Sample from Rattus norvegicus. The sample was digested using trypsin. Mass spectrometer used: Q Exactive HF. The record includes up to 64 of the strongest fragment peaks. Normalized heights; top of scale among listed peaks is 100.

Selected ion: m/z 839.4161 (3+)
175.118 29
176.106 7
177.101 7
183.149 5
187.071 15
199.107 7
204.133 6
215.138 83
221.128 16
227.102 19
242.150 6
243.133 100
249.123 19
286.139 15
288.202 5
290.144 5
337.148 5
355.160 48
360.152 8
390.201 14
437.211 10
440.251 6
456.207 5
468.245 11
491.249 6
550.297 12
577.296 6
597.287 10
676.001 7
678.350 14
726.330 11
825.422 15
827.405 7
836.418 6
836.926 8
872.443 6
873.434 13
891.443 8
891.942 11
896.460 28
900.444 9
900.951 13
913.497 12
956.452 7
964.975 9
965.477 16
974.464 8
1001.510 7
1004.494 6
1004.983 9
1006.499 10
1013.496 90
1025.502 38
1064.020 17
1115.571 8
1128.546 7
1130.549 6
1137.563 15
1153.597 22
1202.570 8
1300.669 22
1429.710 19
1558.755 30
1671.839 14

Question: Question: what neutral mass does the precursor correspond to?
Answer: 2515.226 Da, which is the difference m/z − 1.00728 multiplied by 3.

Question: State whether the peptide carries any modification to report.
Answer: Modifications to report: none.

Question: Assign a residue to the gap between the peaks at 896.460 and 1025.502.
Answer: The residue mass of glutamate (E) is 129.043, which matches the gap of 129.042.

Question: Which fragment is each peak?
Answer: 175.118: y1; 199.107: int. TP; 215.138: a2; 221.128: int. FT-CO; 227.102: int. PE; 242.150: int. QI; 243.133: b2; 249.123: int. FT; 290.144: y2; 337.148: int. PEQ-H2O; 355.160: int. PEQ; 390.201: b3; 437.211: y3; 456.207: int. TPEQ; 468.245: int. PEQI; 491.249: b4; 550.297: y4; 577.296: y9²⁺; 597.287: int. PEQIE; 678.350: y5; 726.330: int. PEQIEE; 825.422: y6; 836.418: y13²⁺; 836.926: y13²⁺+i; 891.443: y14-H2O²⁺; 891.942: y14-NH3²⁺; 896.460: y7; 900.444: y14²⁺; 900.951: y14²⁺+i; 956.452: y15-NH3²⁺; 964.975: y15²⁺; 965.477: y15²⁺+i; 1004.494: y16-H2O²⁺; 1004.983: y16-NH3²⁺; 1013.496: y16²⁺; 1025.502: y8; 1064.020: y17²⁺; 1128.546: y18-H2O²⁺; 1137.563: y18²⁺; 1153.597: y9; 1300.669: y10; 1429.710: y11; 1558.755: y12; 1671.839: y13

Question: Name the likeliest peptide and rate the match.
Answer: IEFTPEQIEEFKEAFQLFDR
ID confidence: 0.99

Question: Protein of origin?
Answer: Myosin light chain 3 (Myl3, P16409), residues 49 to 68.

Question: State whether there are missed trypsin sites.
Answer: The count is 1, after K12.

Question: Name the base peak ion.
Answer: m/z 243.133 = b2; the first 2 residues (IE), charge 1+.